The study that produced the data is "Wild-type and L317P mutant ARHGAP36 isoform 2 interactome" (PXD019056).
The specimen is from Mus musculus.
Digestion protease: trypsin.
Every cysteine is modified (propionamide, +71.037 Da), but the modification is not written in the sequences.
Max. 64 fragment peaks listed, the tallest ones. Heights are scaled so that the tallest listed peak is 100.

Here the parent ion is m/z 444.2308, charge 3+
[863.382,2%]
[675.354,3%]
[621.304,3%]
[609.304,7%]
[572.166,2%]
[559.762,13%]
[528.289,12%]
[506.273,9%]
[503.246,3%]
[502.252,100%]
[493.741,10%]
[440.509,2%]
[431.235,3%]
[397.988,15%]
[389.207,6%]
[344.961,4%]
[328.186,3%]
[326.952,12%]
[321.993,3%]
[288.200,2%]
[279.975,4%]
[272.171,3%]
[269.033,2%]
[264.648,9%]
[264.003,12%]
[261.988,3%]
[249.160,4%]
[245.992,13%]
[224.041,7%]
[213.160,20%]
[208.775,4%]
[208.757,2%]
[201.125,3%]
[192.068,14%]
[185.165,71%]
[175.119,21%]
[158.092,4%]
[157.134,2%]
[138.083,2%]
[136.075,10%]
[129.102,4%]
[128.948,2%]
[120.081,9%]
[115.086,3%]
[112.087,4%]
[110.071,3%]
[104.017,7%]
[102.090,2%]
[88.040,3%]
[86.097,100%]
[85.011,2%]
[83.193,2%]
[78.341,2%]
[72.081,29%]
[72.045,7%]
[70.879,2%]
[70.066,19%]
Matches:
  LVDPERDMSLR 99%
Modifications: none
Monoisotopic mass: 1329.6711 Da
Precursor error: -0.4 ppm
Intensity explained: 68%
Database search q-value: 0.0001
Protein: Caprin-1 (Caprin1, Q60865)
Protein positions: 190-200
Precursor neutral mass: 1329.671 Da
Marked peaks:
  175.119 y1 +R
  288.200 y2 +L
  506.273 y4 +MS
  621.304 y5 +D
  389.207 y6²⁺ +R
  502.252 y8²⁺ +PE
  559.762 y9²⁺ +D
  609.304 y10²⁺ +V
  213.160 b2 +LV
  328.186 b3 +D
  158.092 y1-NH3
  493.741 y8-NH3²⁺
  185.165 a2
  70.066 imm(P)
  72.081 imm(V)
  86.097 imm(L/I)
  88.040 imm(D)
  112.087 imm(R-NH3)